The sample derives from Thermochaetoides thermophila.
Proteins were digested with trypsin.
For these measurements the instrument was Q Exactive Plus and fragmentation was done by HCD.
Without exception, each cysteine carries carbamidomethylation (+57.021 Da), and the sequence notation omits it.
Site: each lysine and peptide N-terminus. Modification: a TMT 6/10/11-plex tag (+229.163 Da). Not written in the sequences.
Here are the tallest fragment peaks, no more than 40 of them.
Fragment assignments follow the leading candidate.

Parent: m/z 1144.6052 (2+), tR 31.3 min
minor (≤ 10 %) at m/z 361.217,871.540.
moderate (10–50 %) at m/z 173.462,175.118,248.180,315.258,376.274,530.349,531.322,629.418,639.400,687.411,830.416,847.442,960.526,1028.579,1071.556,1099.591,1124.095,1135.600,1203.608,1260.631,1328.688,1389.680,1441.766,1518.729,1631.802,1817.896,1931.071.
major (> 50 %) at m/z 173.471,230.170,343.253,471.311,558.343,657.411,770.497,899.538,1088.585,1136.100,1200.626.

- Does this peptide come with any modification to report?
  Modifications to report: none.

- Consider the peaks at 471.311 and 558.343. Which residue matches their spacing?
  With a residue mass of 87.032, serine (S) matches the gap of 87.032.

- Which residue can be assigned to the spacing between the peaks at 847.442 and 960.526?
  Gap: 113.084 | Match: leucine or isoleucine (L/I) | Residue mass: 113.084

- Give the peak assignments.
  175.118 → y1
361.217 → y3
531.322 → y5
687.411 → y7
847.442 → y8
960.526 → y9
1088.585 → y10
1203.608 → y11
1260.631 → y12
1389.680 → y13
1518.729 → y14
1631.802 → y15
1817.896 → y17
343.253 → b1
471.311 → b2
558.343 → b3
657.411 → b4
770.497 → b5
899.538 → b6
1028.579 → b7
1200.626 → b9
1328.688 → b10
1441.766 → b11
830.416 → y8-NH3
1071.556 → y10-NH3
639.400 → b4-H2O
315.258 → a1
530.349 → a3
629.418 → a4
871.540 → a6
1135.600 → p-H2O++
1136.100 → p-NH3++
230.170 → tag ion

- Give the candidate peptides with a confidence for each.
  LQSVLEEGDQICGVGLSVR
Estimated probability: 0.99
Alternative assignments: n/a

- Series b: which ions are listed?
  b1, b2, b3, b4, b5, b6, b7, b9, b10 and b11.

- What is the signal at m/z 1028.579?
  m/z: 1028.579 | Ion: b7 | Description: the first 7 residues (LQSVLEE), charge 1+

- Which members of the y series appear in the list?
  y1, y3, y5, y7, y8, y9, y10, y11, y12, y13, y14, y15 and y17.